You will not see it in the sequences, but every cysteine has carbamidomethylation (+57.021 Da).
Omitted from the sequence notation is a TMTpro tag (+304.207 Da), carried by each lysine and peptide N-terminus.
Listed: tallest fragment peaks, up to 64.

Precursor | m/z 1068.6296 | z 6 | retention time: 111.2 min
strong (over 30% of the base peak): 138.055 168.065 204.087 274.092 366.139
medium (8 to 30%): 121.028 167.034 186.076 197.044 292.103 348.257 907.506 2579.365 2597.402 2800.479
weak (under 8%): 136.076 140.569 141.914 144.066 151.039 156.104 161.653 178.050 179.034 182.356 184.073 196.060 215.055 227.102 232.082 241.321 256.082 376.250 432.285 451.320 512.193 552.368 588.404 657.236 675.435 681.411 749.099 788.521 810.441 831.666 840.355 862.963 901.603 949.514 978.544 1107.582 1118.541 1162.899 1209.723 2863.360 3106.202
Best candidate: AVISLLNETMNEAPEETK carrying about 3809 Da of N-glycan of unsettled composition
Conf.: 90%
Fragment matches: 451.320 y1; 552.368 y2; 681.411 y3; 907.506 y5; 978.544 y6; 1107.582 y7; 376.250 b1; 588.404 b3; 675.435 b4; 788.521 b5; 901.603 b6; 348.257 a1; 138.055 ox HexNAc fragment; 144.066 ox HexNAc fragment; 168.065 ox HexNAc-2H2O; 186.076 ox HexNAc-H2O; 204.087 ox HexNAc; 274.092 ox NeuAc-H2O; 292.103 ox NeuAc; 366.139 ox HexHexNAc; 512.193 ox HexHexNAcFuc; 657.236 ox HexHexNAcNeuAc; 2597.402 Y0; 2800.479 Y1; 227.102 int. PE

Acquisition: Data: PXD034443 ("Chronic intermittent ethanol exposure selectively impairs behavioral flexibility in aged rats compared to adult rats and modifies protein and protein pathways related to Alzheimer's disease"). The biological material was derived from Rattus norvegicus. Sample conditions: material: hippocampus; time: young adult (8 weeks old at start); tmt mix: ethanol gavage and water gavage rats; fraction: 16. enzyme=trypsin. The data come from Q Exactive HF.